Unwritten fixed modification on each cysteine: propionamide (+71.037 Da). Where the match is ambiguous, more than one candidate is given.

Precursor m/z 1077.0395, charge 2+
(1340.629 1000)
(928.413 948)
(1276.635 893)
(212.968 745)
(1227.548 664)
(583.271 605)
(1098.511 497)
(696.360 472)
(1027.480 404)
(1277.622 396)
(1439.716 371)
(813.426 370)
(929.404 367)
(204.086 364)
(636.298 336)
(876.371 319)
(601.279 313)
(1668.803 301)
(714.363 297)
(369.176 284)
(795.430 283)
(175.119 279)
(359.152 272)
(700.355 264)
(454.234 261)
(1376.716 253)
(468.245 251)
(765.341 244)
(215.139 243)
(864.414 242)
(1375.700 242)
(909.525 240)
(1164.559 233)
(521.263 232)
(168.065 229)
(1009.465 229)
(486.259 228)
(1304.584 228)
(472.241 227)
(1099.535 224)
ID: ELSGVDLVIEAVYEDM(ox)NLK - 99%
Modifications: oxidation on M16 | Monoisotopic mass: 2152.0610 Da | Mass error: +1.6 ppm | Intensity explained: 65% | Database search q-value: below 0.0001 | Protein's organism: Bos taurus | Precursor neutral mass: 2152.064 Da
Peaks accounted for: 521.263 (y4) | 636.298 (y5) | 765.341 (y6) | 928.413 (y7) | 1027.480 (y8) | 1098.511 (y9) | 1227.548 (y10) | 1340.629 (y11) | 1439.716 (y12) | 486.259 (b5) | 601.279 (b6) | 714.363 (b7) | 813.426 (b8) | 1009.465 (y8-H2O) | 1276.635 (y11-CH4SO) | 1375.700 (y12-CH4SO) | 369.176 (b4-H2O) | 468.245 (b5-H2O) | 583.271 (b6-H2O) | 696.360 (b7-H2O) | 795.430 (b8-H2O) | 215.139 (a2) | 359.152 (internal SGVD)

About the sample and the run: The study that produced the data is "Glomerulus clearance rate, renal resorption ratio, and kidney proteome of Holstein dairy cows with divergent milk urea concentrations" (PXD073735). This sample is of Bos taurus origin. Conditions of this sample: strain: German Holstein; material: kidney cortex and medulla; medium: total mixed ration, 15% crude protein. Digest: trypsin. Instrument: Q Exactive HF.